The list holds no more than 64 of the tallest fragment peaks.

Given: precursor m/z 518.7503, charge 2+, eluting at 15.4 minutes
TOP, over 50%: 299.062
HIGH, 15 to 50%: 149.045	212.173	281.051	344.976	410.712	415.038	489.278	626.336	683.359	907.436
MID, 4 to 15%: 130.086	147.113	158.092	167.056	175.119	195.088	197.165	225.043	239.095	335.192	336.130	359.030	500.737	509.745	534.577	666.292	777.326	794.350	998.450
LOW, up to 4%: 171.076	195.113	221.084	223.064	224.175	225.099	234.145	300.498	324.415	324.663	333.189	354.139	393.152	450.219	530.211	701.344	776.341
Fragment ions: 175.119 y1 +R, 333.189 y3 +AS, 489.278 y5 +GV, 626.336 y6 +H, 683.359 y7 +G, 410.712 y8++ +H, 354.139 b3 +ESH, 158.092 y1-NH3, 336.130 b3-H2O, 393.152 b4-H2O, 530.211 b5-H2O, 509.745 p-H2O++
Peptide call: ESHGHGVASR
Reliability: 0.99
Mods: none
Molecular formula: C41H65N17O15
Calculated monoisotopic mass: 1035.4846 Da
Precursor error: +1.4 ppm
Intensity explained: 25%
Backbone bonds with an ion: 6 of 9
From protein: E3 SUMO-protein ligase PIAS1 (Pias1, O88907)
Position in protein: 623-632
Residues whose order the peaks leave open: E1-S2, G6-V7, A8-S9
Looks chimeric with: KLQSEDSTK/2 at m/z 518.27, with 147.113 y1, 335.192 y3, 450.219 y4, 666.292 y6, 701.344 b6, 794.350 y7, 907.436 y8

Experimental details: The sample was sourced from Mus musculus. Sample conditions: strain: AML12; material: hepatocyte cell line cells; genotype: doxycycline-inducible Uhrf2-BioID; treatment: doxycycline + MG-132; dose: doxycycline 10 ug/ml, MG-132 5 uM; medium: DMEM, 10% FBS, 1% penicillin/streptomycin, 50 uM biotin; extract: streptavidin pull-down of biotinylated proteins. The peptides come from proteins digested with trypsin. Tandem mass spectra were obtained on Q Exactive HF.